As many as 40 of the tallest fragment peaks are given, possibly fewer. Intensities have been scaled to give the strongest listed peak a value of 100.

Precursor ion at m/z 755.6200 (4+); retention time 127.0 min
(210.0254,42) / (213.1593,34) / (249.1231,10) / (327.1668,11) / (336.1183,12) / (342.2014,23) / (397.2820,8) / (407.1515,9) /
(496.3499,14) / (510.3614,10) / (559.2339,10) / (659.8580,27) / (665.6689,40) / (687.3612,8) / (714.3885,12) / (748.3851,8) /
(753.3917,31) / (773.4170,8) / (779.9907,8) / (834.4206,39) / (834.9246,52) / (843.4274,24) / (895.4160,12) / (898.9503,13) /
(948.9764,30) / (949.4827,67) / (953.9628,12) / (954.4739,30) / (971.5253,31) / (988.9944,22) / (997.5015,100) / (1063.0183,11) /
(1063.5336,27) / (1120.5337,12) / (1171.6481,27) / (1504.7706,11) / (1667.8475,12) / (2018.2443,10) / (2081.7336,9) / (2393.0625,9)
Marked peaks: 714.3885 y6, 843.4274 y7, 971.5253 y8, 1171.6481 y10, 659.8580 y11^2, 1504.7706 y13, 1667.8475 y14, 834.4206 y14^2, 948.9764 y16^2, 997.5015 y17^2, 1063.0183 y18^2, 1120.5337 y19^2, 213.1593 b2, 342.2014 b3, 895.4160 b8, 988.9944 y17-17^2, 327.1668 int(PTQ), 336.1183 int(GYD), 834.9246 y14^2 iso1, 949.4827 y16^2 iso1
Interpretation: LVEFAGYDMPTQYADFSIKESTIHTR, very strong
Formula: C136H203N33O43S; Precursor mass error: +2.5 ppm; Share of listed intensity explained: 64%; Protein: Aminomethyltransferase (gcst-1, Q22968); Protein positions: 41-66; Organism: Caenorhabditis elegans; Measured neutral mass: 3018.451 Da

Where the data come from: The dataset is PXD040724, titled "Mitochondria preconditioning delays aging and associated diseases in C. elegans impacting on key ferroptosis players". Sampled organism(s): Caenorhabditis elegans. Sample details: material: whole worms; extract: tryptic digest of worm lysate. Enzyme: trypsin. MS used: Q Exactive.